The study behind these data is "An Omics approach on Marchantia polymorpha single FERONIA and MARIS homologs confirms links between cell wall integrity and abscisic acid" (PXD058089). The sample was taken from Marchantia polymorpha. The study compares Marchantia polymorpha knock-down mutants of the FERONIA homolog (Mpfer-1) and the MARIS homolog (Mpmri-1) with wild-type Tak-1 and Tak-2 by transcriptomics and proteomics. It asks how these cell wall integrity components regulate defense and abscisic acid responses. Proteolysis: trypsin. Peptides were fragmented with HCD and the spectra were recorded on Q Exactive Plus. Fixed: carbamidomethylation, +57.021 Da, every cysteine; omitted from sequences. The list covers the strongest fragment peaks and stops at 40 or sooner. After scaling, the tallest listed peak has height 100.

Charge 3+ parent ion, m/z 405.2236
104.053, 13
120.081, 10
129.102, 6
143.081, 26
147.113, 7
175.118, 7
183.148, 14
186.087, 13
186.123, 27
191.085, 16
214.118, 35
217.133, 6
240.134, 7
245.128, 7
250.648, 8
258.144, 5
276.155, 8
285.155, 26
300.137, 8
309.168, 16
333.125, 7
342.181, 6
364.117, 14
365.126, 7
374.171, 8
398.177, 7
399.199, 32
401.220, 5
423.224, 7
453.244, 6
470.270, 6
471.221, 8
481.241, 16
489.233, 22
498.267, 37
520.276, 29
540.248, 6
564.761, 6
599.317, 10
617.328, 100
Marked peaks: y1 147.113, y2 276.155, y3 423.224, y4 520.276, y5 617.328, y5^2 309.168, b2 214.118, b3 285.155, b4 399.199, b5 498.267, y1-H2O 129.102, y2-H2O 258.144, y5-H2O 599.317, b5-NH3 481.241, a2 186.123, a5 470.270, int(AN) 186.087, int(PF-CO) 217.133, int(PF) 245.128, int(PPF) 342.181, int(PFE) 374.171, int(PPFE) 471.221, imm F 120.081
Peptide call: NVANVVPPFEK
Estimated probability: 99%
Modified residues: none | Molecular formula: C56H88N14O16 | Precursor error: -1.1 ppm | Bond coverage: 9 of 10 | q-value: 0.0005 | Observed mass: 1212.649 Da